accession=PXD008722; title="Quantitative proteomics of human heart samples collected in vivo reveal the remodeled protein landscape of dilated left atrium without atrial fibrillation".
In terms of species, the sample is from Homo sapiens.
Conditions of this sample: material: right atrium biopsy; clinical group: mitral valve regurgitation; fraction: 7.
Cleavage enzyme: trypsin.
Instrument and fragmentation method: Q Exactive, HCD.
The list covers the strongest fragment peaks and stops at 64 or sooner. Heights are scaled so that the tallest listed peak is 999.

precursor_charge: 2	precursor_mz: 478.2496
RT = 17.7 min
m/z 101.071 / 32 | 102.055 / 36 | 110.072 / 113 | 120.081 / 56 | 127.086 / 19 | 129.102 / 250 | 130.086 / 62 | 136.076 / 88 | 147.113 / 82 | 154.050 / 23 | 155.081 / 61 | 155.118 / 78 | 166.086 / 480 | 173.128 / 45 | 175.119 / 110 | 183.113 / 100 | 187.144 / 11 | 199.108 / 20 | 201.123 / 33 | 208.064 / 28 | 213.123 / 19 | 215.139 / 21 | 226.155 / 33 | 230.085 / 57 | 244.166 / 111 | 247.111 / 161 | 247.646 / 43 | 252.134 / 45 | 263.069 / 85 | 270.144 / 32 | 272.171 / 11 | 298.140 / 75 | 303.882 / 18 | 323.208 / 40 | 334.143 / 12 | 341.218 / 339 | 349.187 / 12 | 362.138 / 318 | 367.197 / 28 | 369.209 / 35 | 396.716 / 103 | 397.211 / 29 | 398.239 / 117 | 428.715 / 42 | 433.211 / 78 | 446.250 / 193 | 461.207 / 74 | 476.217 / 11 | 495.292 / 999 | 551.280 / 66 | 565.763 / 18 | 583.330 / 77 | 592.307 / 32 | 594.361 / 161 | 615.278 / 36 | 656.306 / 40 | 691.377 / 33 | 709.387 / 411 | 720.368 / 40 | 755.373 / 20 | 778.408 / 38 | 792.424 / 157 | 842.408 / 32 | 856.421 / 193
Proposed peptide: VM(+15.99)DVPGPPK [99%]
Formula: C42H70N10O13S | Precursor error: +0.2 ppm | Intensity explained: 72% | Bonds covered: 8 of 8 | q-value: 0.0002 | Precursor neutral mass: 954.485 Da | Residues the ladder does not order: none
Labelled peaks:
PG-CO internal 127.09
y1-H2O+ 129.10
y1-NH3+ 130.09
y1+ 147.11
PG internal 155.08
b2-CH4SO+ 183.11
y2-H2O+ 226.16
y2+ 244.17
b2+ 247.11
PGP internal 252.13
M(+15.99)D internal 263.07
b3-CH4SO+ 298.14
y3-H2O+ 323.21
a3+ 334.14
y3+ 341.22
PGPP internal 349.19
b3+ 362.14
y8-CH4SO++ 396.72
b4-CH4SO+ 397.21
y4+ 398.24
y8++ 428.72
a4+ 433.21
prec-CH4SO++ 446.25
b4+ 461.21
y5+ 495.29
b6-CH4SO+ 551.28
y6+ 594.36
b6+ 615.28
y7-H2O+ 691.38
y7+ 709.39
y8-CH4SO+ 792.42
y8+ 856.42